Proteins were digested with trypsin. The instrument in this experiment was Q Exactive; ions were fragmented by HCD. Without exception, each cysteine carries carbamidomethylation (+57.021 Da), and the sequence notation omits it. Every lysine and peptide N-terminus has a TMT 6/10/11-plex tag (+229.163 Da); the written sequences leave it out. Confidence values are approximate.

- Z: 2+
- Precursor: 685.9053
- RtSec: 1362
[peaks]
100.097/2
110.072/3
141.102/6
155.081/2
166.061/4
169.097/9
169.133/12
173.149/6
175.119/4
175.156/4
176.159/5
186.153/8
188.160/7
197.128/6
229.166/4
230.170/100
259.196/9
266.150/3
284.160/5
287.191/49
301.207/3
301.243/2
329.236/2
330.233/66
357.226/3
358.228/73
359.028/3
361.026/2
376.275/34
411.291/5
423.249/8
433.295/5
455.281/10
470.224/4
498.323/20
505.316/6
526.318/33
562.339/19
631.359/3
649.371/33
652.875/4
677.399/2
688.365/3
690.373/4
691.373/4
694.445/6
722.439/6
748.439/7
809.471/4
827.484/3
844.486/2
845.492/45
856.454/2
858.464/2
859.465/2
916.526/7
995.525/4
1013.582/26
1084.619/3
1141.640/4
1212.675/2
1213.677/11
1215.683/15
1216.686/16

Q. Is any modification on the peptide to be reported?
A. No, nothing to report.

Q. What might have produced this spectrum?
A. GAPAPVSGEK
ID confidence: almost certain

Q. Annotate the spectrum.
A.
141.102	int AP-CO
169.097	int AP
169.133	int PV-CO
197.128	int PV
230.170	whole tag
259.196	a1
266.150	int PAP
284.160	int PVS
287.191	b1
330.233	a2
358.228	b2
376.275	y1
423.249	y6++
455.281	b3
470.224	int PVSGE
498.323	a4
505.316	y2
526.318	b4
562.339	y3
631.359	y4-H2O
649.371	y4
694.445	a6
722.439	b6
748.439	y5
809.471	b7
827.484	y6-H2O
845.492	y6
916.526	y7
995.525	b9
1013.582	y8
1084.619	y9

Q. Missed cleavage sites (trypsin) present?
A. The peptide contains none.

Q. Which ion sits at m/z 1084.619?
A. The identity of the m/z 1084.619 peak is y9: the last 9 residues (APAPVSGEK), charge 1+.

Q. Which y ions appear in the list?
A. y1, y2, y3, y4, y5, y6, y7, y8 and y9.

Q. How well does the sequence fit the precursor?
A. Calc. m/z 685.9058, error -0.8 ppm.